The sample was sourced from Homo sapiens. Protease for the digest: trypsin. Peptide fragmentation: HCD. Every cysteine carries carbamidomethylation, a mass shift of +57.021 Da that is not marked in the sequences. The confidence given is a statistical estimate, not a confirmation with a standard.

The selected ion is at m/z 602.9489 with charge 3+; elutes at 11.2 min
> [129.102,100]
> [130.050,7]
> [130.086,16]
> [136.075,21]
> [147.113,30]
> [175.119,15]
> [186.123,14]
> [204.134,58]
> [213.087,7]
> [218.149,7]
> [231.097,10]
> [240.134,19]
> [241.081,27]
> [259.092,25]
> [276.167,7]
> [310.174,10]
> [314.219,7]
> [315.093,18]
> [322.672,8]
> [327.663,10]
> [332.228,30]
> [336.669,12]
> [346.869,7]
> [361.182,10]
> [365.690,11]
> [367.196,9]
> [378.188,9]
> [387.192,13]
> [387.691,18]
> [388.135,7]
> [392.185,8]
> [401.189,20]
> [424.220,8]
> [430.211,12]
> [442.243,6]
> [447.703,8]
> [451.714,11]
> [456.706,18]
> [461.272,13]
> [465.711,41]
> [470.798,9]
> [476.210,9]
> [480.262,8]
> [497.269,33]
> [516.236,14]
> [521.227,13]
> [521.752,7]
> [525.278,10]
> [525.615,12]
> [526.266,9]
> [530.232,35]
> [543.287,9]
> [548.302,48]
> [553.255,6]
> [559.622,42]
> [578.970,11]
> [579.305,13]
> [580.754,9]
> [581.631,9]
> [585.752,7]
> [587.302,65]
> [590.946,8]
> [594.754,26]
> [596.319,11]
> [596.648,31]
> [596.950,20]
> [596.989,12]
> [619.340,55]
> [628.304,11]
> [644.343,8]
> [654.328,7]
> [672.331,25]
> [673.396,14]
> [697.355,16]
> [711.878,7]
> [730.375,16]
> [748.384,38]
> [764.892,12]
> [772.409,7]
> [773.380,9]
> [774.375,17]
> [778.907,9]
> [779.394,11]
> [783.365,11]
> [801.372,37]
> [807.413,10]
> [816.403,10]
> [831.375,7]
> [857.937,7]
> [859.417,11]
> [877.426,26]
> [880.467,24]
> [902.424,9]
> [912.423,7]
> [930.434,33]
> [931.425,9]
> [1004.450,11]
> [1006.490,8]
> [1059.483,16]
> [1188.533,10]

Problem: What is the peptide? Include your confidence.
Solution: KREEEEEEEASEKGK [0.99]

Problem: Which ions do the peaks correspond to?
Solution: y1 +K at 147.113, y2 +G at 204.134, y3 +K at 332.228, y4 +E at 461.272, y5 +S at 548.302, y6 +A at 619.340, y6++ at 310.174, y7 +E at 748.384, y8 +E at 877.426, b4 at 543.287, b5 +E at 672.331, b5++ at 336.669, b6 +E at 801.372, b6++ at 401.189, b7++ +E at 465.711, b8++ +E at 530.232, b9++ +E at 594.754, y1-H2O at 129.102, y1-NH3 at 130.086, y2-H2O at 186.123, y3-H2O at 314.219, y7-H2O at 730.375, y7-H2O++ at 365.690, y8-H2O at 859.417, y8-H2O++ at 430.211, b4-H2O at 525.278, b4-NH3 at 526.266, b5-H2O++ at 327.663, b6-H2O at 783.365, b6-H2O++ at 392.185, b7-H2O++ at 456.706, b8-H2O++ at 521.227, b9-H2O++ at 585.752, a6 at 773.380, precursor-H2O+++ at 596.950, internal-EE-CO at 231.097, internal-EE-H2O at 241.081, internal-EE at 259.092, internal-EEE at 388.135

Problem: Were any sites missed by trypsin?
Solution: The peptide has 3, after K1, R2 and K13.

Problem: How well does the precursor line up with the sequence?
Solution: Error in ppm: -1.7 (calculated m/z 602.9499).

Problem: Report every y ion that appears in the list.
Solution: y1, y2, y3, y4, y5, y6, y7 and y8.